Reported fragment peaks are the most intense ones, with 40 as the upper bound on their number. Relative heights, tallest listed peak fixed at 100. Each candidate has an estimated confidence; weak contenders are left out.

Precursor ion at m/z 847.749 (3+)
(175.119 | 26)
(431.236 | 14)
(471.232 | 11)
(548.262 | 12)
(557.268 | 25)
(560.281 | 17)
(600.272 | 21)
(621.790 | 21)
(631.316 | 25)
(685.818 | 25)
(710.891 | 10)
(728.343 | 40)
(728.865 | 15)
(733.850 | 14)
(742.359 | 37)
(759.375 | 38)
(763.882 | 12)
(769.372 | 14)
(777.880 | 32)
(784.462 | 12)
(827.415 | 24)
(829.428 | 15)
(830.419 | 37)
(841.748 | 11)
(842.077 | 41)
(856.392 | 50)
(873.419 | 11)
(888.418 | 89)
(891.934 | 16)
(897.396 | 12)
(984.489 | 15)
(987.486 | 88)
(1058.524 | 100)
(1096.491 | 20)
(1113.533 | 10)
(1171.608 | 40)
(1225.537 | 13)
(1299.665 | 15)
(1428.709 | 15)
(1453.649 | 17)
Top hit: GRQEEQQKEEQLAVEQAEQQR
Estimated confidence: confident, 99%
Modified residues: none | Calculated monoisotopic mass: 2540.2215 Da | Share of listed intensity explained: 81% | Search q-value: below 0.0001 | Protein match: Signal recognition particle receptor FtsY (ftsY, A0A6L9JNB7) | Residues: 16-36 | Neutral mass: 2540.225 Da
Identified fragments: 175.12: y1 | 431.24: y3 | 471.23: b4 | 548.26: b9-H2O^2 | 557.27: b9^2 | 560.28: y4 | 600.27: b5 | 621.79: b10^2 | 631.32: y5 | 685.82: b11^2 | 733.85: b12-NH3^2 | 742.36: b12^2 | 759.38: y6 | 769.37: b13-NH3^2 | 777.88: b13^2 | 827.42: b14^2 | 841.75: parent-H2O^3 | 842.08: parent-NH3^3 | 856.39: b7 | 888.42: y7 | 891.93: b15^2 | 984.49: b8 | 987.49: y8 | 1058.52: y9 | 1113.53: b9 | 1171.61: y10 | 1225.54: b10-NH3 | 1299.67: y11 | 1428.71: y12

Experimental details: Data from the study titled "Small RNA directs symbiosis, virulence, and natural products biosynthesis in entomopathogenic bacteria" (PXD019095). The specimen is from Photorhabdus laumondii. The protease here was trypsin. Data were collected on Q Exactive.